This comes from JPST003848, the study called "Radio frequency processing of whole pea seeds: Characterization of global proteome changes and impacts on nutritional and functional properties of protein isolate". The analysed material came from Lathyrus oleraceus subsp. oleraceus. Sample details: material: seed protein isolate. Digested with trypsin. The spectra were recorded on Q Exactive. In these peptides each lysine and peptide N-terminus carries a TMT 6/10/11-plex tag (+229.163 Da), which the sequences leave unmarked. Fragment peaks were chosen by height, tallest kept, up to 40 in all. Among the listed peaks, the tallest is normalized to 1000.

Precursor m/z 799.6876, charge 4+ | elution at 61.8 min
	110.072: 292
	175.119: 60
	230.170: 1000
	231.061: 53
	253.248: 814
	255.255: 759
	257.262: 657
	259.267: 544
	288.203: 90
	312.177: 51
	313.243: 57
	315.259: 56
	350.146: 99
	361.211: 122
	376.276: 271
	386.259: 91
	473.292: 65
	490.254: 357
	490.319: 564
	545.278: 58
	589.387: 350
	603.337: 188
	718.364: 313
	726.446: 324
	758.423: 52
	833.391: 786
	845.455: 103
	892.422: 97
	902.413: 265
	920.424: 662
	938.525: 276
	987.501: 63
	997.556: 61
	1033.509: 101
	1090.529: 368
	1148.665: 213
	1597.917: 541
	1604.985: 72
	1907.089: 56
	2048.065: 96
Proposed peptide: MEIDDSIGLSGEDVKPLPDHVNK
Conf.: firm, 99%
PTMs: only the fixed ones | Mass error: +3.5 ppm | Intensity explained: 63% | Cleavages seen: 15 of 22 | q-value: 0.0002 | Species: Pisum sativum | Measured neutral mass: 3194.721 Da | Order not fixed by the main ion series: L9-D13, V14-K15, P16-L17, P18-D19
Assignments:
mz,ion
110.072,Imm-H
230.170,whole tag
231.061,int(DD)
350.146,int(PDH)
361.211,b1
376.276,y1
473.292,y2-NH3
490.254,b2
490.319,y2
589.387,y3
603.337,b3
718.364,b4
726.446,y4
833.391,b5
892.422,a6
902.413,b6-H2O
920.424,b6
938.525,y6
1033.509,b7
1090.529,b8
1148.665,y8
1604.985,y10
2048.065,b15